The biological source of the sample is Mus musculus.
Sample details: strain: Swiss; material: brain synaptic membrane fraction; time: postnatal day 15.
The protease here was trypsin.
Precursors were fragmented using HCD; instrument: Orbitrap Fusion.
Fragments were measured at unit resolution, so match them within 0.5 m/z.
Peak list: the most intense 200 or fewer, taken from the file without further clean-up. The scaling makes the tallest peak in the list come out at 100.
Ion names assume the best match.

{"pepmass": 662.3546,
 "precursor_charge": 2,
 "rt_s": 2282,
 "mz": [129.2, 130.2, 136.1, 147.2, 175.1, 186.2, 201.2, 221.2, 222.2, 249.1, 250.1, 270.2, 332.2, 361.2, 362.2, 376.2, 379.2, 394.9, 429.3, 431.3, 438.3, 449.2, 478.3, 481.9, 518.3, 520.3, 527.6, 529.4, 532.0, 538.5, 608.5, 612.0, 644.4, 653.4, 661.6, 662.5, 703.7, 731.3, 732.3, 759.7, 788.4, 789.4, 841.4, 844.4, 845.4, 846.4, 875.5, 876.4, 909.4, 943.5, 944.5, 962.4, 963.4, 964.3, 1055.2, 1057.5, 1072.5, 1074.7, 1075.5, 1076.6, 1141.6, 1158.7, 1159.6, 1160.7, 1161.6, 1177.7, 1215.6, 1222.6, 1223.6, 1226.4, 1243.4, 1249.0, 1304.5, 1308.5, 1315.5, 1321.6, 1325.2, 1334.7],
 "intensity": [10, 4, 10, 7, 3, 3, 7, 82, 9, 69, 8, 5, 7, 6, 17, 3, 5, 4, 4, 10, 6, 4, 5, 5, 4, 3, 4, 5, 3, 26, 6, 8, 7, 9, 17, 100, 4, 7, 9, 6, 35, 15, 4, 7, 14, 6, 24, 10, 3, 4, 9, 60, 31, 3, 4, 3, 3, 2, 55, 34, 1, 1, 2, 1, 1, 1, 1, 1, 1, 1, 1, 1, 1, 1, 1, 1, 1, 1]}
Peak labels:
147.2 y1 +K
332.2 y3 +GK
431.3 y4 +V
788.4 y7 +PME
394.9 y7++
875.5 y8 +S
438.3 y8++
962.4 y9 +S
481.9 y9++
1075.5 y10 +L
538.5 y10++
612.0 y11++ +F
249.1 b2 +TF
362.2 b3 +L
449.2 b4 +S
1177.7 b11
129.2 y1-H2O
429.3 y8-H2O++
944.5 y9-H2O
1057.5 y10-H2O
529.4 y10-H2O++
518.3 b5-H2O
1159.6 b11-H2O
221.2 a2
653.4 precursor-H2O++
789.4 y7 M+1
876.4 y8 M+1
963.4 y9 M+1
1076.6 y10 M+1
Rank 1: TFLSSPMEVGKK
Estimated confidence: confident, 99%
Also possible: none found
Elemental formula: C59H98N14O18S; Calculated monoisotopic mass: 1322.6904 Da; Error: +3.2 ppm; Bond coverage: 8 of 11; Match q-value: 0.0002; Measured neutral mass: 1322.695 Da; Order not fixed by the main ion series: P6-E8, G10-K11